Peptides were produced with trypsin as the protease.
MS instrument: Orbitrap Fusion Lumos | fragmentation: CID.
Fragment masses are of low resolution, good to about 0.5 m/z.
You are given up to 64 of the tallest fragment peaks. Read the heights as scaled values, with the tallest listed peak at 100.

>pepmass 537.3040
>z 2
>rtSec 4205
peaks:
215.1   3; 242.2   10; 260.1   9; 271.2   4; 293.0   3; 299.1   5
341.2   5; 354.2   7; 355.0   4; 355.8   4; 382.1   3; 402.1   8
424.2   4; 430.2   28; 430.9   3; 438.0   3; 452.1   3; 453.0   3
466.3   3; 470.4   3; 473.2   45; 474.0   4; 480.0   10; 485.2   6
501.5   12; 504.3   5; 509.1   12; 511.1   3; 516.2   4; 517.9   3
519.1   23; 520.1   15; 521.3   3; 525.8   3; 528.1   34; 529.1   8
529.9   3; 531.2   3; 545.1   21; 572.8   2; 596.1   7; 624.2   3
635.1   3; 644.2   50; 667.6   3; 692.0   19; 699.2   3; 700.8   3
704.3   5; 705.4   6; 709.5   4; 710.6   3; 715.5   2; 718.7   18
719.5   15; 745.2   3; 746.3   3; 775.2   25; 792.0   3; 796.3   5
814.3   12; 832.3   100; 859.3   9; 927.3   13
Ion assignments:
mz,ion
260.1,y2 +LK
430.2,y4 +GI
545.1,y5 +D
775.2,y7 +MV
832.3,y8 +G
473.2,y9 2+ +I
501.5,y10 2+ +G
299.1,b4
814.3,b9
927.3,b10 +L
511.1,b6-H2O
796.3,b9-H2O
242.2,b3 or y2-H2O
644.2,y6 or b7
528.1,parent-H2O 2+
Suggested sequence: AGIGMVDGILK - 99%
Chemical formula: C47H84N12O14S
Monoisotopic mass: 1072.5951 Da
Precursor mass error: -1.5 ppm
Share of listed intensity explained: 57%
Bonds covered: 8 of 10
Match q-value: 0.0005
Measured neutral mass: 1072.593 Da
Order taken from the database: M5-V6, G8-I9